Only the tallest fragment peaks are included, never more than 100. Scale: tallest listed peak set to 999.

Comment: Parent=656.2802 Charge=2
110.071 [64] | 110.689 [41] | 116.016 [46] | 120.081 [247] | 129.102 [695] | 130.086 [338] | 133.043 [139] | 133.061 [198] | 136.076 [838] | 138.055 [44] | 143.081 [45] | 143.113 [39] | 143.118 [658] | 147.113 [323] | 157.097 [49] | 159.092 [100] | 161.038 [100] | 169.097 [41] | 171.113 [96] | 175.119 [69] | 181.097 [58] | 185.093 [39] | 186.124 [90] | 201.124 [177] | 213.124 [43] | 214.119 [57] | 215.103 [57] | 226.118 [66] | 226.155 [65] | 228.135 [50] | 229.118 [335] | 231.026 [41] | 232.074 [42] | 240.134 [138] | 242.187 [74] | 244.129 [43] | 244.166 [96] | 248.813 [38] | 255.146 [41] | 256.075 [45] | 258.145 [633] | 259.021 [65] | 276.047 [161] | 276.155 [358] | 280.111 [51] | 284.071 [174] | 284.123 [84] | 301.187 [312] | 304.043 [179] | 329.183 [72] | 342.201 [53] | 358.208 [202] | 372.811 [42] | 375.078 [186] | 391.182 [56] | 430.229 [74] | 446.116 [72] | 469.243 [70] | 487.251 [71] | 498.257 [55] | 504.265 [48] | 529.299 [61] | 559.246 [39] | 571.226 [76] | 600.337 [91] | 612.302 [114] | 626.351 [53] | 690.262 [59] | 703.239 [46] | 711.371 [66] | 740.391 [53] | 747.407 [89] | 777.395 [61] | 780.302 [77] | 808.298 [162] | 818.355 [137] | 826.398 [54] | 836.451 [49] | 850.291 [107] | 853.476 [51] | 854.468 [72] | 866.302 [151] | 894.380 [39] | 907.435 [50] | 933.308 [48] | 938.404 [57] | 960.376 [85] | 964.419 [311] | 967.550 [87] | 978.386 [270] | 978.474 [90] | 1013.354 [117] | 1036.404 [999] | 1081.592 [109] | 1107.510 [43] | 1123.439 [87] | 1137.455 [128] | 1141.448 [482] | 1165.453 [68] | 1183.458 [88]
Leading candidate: GLYC[+57.0215]YELDEK with a sodium ion in place of a proton (+21.982 Da) (unlocalised)
Match confidence: fairly confident
Measured neutral mass: 1310.546 Da
Fragment annotation: b(8) at 1036.40 | Y immonium at 136.08 | y(1)-18 at 129.10 | a(2) at 143.12 | y(2)-18 at 258.15 | y(8) at 1141.45 | y(2) at 276.16 | y(1)-17 at 130.09 | internal LD at 229.12 | y(1) at 147.11 | y(7) at 978.39 | internal LD-28 at 201.12 | b(6) at 808.30 | C(cam) immonium at 133.04 | y(6) at 818.36 | a(9) at 1137.46 | b(2) at 171.11 | y(8)-18 at 1123.44 | y(7)-18 at 960.38 | a(6) at 780.30 | y(8)(2+) at 571.23 | b(9) at 1165.45 | y(3) at 391.18 | y(4) at 504.27

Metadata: Cleaved with trypsin. These spectra were measured on Q Exactive.